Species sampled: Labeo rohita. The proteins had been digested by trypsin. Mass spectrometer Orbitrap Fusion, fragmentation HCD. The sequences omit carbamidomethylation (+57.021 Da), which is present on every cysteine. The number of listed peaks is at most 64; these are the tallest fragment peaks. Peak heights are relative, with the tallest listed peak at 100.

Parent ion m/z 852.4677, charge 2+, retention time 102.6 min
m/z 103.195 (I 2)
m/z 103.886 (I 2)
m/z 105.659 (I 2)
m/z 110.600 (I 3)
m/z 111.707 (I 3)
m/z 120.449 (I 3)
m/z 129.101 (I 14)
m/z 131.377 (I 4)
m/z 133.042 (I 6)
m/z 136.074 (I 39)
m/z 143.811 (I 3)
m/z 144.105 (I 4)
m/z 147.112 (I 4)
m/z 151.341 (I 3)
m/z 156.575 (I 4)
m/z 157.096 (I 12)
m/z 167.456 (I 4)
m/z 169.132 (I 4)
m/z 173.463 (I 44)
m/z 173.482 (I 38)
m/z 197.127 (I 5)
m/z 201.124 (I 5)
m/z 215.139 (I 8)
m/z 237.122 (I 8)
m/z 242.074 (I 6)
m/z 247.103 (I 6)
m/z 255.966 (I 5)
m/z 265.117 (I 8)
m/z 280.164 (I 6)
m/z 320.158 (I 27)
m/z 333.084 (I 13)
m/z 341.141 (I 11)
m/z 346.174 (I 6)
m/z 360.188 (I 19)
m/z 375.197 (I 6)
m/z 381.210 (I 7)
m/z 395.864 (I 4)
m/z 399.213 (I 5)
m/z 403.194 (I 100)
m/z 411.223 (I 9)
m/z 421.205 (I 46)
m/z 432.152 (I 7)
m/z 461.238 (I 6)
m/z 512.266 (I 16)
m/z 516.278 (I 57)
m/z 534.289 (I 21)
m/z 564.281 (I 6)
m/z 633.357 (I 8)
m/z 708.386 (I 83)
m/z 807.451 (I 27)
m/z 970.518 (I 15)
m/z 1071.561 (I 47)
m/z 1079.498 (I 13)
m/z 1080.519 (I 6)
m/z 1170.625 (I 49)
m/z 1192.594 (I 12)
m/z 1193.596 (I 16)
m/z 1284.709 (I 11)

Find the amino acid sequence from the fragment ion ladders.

The 2+ precursor ion, m/z 852.4677, has neutral mass 1702.921 Da.

The y series is read from the C-terminus and starts from water plus a proton (19.018):
y1 147.112: +128.094 = K
y3 411.223: +264.111 = a gap that could be T + Y
y4 512.266: +101.043 = T
y6 708.386: +196.120 = a gap that could be P + V
y7 807.451: +99.065 = V
y8 970.518: +163.067 = Y
y9 1071.561: +101.043 = T
y10 1170.625: +99.064 = V
Subtract the last y ion from the whole peptide (MH+): 533.30 = a stretch that the mass alone does not identify

b series from the N-terminal end, starting value H+ (1.007):
b? 157.096: +156.089 = a gap that could be R, or G + V
b? 320.158: +163.062 = Y
b? 421.205: +101.047 = T
b? 534.289: +113.084 = L/I
b? 633.357: +99.068 = V

So far the sequence reads [gap 156.089]YTLVTYV[gap 196.120]T[gap 264.111]K, with masses in place of the unread parts. Leu and Ile weigh the same, so both are written L.

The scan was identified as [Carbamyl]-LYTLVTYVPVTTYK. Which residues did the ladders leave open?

The gap of 156.089 is [Carbamyl]-L, calculated 156.090.
The gap of 196.120 is PV, calculated 196.121.
The gap of 264.111 is TY, calculated 264.111.
Total: 1702.918 Da calculated, 1702.921 Da from the precursor.

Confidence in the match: 90%
Annotation: 129.101 = a1, 136.074 = imm(Y), 147.112 = y1, 157.096 = b1, 169.132 = internal VP-CO, 197.127 = internal VP, 215.139 = internal TL, 237.122 = internal YT-CO, 247.103 = internal YT-H2O, 265.117 = internal YT, 320.158 = b2, 360.188 = internal YVP, 403.194 = b3-H2O, 411.223 = y3, 421.205 = b3, 461.238 = internal TYVP, 512.266 = y4, 516.278 = b4-H2O, 534.289 = b4, 633.357 = b5, 708.386 = y6, 807.451 = y7, 970.518 = y8, 1071.561 = y9, 1170.625 = y10